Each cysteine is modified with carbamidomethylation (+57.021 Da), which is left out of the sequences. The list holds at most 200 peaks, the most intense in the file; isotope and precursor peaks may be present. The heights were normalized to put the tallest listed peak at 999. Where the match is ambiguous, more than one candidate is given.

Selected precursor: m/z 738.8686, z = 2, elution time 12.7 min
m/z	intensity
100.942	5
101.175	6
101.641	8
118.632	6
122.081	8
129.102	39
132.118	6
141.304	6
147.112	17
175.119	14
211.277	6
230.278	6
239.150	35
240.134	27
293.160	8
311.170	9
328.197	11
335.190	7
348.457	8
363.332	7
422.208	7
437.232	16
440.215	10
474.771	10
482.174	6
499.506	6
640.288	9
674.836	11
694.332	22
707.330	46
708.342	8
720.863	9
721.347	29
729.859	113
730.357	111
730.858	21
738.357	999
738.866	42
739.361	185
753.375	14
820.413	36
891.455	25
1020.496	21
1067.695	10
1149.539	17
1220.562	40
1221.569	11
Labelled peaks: 129.102 [y1-H2O], 147.112 [y1], 239.150 [b2-H2O], 240.134 [b2-NH3], 311.170 [b3-NH3], 328.197 [b3], 335.190 [y3], 440.215 [b4-NH3], 640.288 [b6-NH3], 674.836 [y14^2], 707.330 [y8], 729.859 [p-H2O^2], 730.357 [p-H2O^2 13C], 730.858 [p-H2O^2 13C2], 738.866 [p^2], 753.375 [b7-NH3], 820.413 [y9], 891.455 [y10], 1020.496 [y11], 1149.539 [y12], 1220.562 [y13], 1221.569 [y13 13C]
Hits:
1) QKAEEALGGNGSSTK, probability 0.99
Modifications: none; Calculated mass: 1475.7216 Da; Precursor error: +0.7 ppm; Bonds covered: 9 of 14; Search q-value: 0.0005; Protein: Glycosyltransferase (AXG93_1593s1740, A0A176WP07); Position in protein: 474-488; Taxon: Marchantia polymorpha; Precursor neutral mass: 1475.723 Da; Residues whose order the peaks leave open: G8-S12, S13-T14

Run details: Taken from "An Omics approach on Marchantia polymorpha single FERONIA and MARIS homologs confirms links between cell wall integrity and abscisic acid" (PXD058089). Source organism: Marchantia polymorpha. Sample details: run type: fraction series; material: thallus with rhizoids; pooled conditions: Tak-1, Tak-2, Mpfer-1, Mpmri-1; extract: strong cation exchange fractionation; fraction: SCX fraction 6. Proteins were cut into peptides with trypsin. Tandem mass spectra were obtained on Q Exactive Plus by means of HCD fragmentation.